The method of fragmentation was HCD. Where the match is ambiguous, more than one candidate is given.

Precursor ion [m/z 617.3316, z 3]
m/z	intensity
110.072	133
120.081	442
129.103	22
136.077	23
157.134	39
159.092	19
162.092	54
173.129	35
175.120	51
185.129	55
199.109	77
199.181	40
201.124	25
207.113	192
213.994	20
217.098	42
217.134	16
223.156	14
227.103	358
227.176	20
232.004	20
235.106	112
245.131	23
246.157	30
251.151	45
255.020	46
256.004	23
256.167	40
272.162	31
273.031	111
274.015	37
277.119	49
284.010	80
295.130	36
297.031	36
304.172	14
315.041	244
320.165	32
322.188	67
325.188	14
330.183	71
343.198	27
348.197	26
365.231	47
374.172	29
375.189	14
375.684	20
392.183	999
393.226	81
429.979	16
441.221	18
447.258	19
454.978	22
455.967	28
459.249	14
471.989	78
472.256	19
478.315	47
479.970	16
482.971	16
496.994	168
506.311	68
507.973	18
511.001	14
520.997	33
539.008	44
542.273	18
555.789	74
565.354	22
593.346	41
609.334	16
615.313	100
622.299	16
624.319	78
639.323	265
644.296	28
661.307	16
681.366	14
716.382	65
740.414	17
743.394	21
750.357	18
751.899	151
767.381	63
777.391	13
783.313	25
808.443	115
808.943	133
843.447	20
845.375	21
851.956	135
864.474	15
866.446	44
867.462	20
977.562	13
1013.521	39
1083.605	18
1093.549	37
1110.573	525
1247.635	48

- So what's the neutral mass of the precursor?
  Multiplying (m/z − 1.00728) by 3 gives a neutral mass of 1848.973 Da.

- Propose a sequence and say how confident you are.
  FSLAALHPFVQPTHER (0.99)

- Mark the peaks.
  {"175.120": "y1", "441.221": "y3", "542.273": "y4", "639.323": "y5", "320.165": "y5^2", "767.381": "y6", "866.446": "y7", "1013.521": "y8", "1110.573": "y9", "555.789": "y9^2", "1247.635": "y10", "624.319": "y10^2", "716.382": "y12^2", "751.899": "y13^2", "808.443": "y14^2", "851.956": "y15^2", "235.106": "b2", "348.197": "b3", "740.414": "b7", "1083.605": "b10", "622.299": "y5-NH3", "750.357": "y6-NH3", "375.189": "y6-H2O^2", "375.684": "y6-NH3^2", "1093.549": "y9-NH3", "615.313": "y10-H2O^2", "743.394": "y13-NH3^2", "843.447": "y15-NH3^2", "217.098": "b2-H2O", "330.183": "b3-H2O", "472.256": "b5-H2O", "207.113": "a2", "157.134": "int. LA-CO", "173.129": "int. SL-CO", "185.129": "int. LA", "199.109": "int. PT", "201.124": "int. SL", "217.134": "int. PF-CO", "223.156": "int. LH-CO", "245.131": "int. PF", "251.151": "int. LH", "256.167": "int. LAA", "272.162": "int. SLA", "322.188": "int. ALH", "325.188": "int. VQP", "343.198": "int. SLAA", "393.226": "int. AALH", "110.072": "imm. H", "120.081": "imm. F", "808.943": "y14^2 13C"}

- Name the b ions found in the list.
  b2, b3, b7 and b10.

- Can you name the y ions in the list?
  y1, y3, y4, y5, y6, y7, y8, y9, y10, y12, y13, y14 and y15.